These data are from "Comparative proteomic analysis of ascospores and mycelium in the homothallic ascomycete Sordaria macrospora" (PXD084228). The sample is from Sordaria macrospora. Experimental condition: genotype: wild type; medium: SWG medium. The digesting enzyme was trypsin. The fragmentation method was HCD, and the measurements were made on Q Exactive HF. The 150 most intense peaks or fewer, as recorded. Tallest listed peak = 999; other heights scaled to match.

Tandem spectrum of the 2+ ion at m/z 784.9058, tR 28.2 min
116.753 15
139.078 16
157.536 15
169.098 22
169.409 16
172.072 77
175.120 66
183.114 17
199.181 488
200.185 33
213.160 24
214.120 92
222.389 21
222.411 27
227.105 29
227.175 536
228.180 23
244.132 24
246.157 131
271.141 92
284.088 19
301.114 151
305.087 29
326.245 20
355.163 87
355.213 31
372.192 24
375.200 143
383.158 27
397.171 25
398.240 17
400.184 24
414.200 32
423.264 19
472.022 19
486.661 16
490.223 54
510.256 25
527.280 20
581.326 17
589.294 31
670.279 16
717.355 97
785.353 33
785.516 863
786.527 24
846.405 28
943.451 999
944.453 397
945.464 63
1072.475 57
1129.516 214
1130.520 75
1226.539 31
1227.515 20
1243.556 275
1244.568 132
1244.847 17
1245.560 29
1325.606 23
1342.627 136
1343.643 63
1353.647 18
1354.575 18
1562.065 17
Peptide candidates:
#1 LLVNGEPEQVDEAR | confident
PTMs: none; Mass error: +8.2 ppm; Source protein: Arginine biosynthesis bifunctional protein ArgJ, mitochondrial (SMACR_03990, A0A8S8ZZZ4); Observed mass: 1567.797 Da
Peak assignments: 175.12 -> y1; 246.16 -> y2; 375.20 -> y3; 490.22 -> y4; 589.29 -> y5; 717.36 -> y6; 846.41 -> y7; 943.45 -> y8; 1129.52 -> y10; 1243.56 -> y11; 1342.63 -> y12; 227.18 -> b2; 326.25 -> b3; 1226.54 -> y11-NH3; 1325.61 -> y12-NH3; 423.26 -> b4-NH3; 199.18 -> a2; 172.07 -> int(NG); 213.16 -> int(LV); 214.12 -> int(VN); 227.11 -> int(EP); 271.14 -> int(VNG); 301.11 -> int(NGE); 355.16 -> int(PEQ); 400.18 -> int(VNGE); 200.19 -> a2 M+1; 228.18 -> b2 M+1; 944.45 -> y8 M+1; 945.46 -> y8 M+2; 1130.52 -> y10 M+1; 1244.57 -> y11 M+1